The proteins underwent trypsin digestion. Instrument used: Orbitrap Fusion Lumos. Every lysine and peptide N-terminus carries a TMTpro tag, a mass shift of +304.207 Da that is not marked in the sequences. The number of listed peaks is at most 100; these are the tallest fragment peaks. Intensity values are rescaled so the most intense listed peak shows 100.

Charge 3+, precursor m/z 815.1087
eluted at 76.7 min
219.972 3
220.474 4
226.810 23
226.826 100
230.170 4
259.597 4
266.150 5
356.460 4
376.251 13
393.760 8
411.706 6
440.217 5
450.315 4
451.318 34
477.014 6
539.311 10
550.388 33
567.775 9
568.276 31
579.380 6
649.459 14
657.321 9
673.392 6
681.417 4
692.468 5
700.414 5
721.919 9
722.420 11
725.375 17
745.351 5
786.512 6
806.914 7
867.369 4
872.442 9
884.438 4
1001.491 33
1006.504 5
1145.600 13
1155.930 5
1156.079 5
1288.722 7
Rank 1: AYGEFEPPALYDHVVK (99%)
Elemental formula: C103[13C]14H173N21[15N]4O31
Calculated monoisotopic mass: 2442.3080 Da
Share of listed intensity explained: 44%
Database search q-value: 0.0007
Precursor neutral mass: 2442.304 Da
Annotation:
- 266.150: PPA internal
- 376.251: b1
- 393.760: y4²⁺
- 451.318: y1
- 539.311: b2
- 550.388: y2
- 649.459: y3
- 657.321: PPALYD internal
- 673.392: y9²⁺
- 721.919: y10²⁺
- 722.420: y10²⁺ iso1
- 725.375: b4
- 786.512: y4
- 872.442: b5
- 1001.491: b6